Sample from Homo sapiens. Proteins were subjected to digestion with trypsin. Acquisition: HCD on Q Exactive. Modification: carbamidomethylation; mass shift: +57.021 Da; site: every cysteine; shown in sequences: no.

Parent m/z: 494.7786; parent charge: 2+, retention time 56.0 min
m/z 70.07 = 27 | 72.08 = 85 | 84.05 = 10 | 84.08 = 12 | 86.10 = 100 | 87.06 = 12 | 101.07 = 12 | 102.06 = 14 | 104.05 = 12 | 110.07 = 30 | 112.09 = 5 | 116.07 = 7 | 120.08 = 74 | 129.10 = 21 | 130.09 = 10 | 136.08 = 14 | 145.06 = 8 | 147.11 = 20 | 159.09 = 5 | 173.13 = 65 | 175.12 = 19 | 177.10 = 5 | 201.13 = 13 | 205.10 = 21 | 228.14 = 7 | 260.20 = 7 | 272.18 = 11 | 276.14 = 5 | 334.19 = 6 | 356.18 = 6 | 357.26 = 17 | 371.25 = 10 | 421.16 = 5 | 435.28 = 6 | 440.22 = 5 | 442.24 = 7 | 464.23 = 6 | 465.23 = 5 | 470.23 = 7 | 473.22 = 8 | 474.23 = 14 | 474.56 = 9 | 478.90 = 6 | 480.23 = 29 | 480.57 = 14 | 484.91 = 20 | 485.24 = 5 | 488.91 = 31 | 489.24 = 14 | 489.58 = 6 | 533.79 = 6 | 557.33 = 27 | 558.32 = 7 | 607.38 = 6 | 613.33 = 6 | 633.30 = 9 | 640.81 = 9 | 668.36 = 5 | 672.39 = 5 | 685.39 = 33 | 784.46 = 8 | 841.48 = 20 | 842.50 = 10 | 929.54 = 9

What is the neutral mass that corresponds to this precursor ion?
987.543 Da, the result of (m/z minus 1.00728) times 2.

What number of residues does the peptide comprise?
It has 8 residues.

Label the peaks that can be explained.
116.07: y1 +P, 272.18: y2 +R, 371.25: y3 +V, 557.33: y4 +W, 685.39: y5 +Q, 784.46: y6 +V, 841.48: y7 +G, 205.10: b2 +FG, 668.36: y5-NH3, 177.10: a2, 70.07: imm(P), 72.08: imm(V), 84.05: imm(Q-NH3), 101.07: imm(Q), 112.09: imm(R-NH3), 120.08: imm(F), 159.09: imm(W)

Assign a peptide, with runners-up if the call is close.
FGVQWVRP (very strong)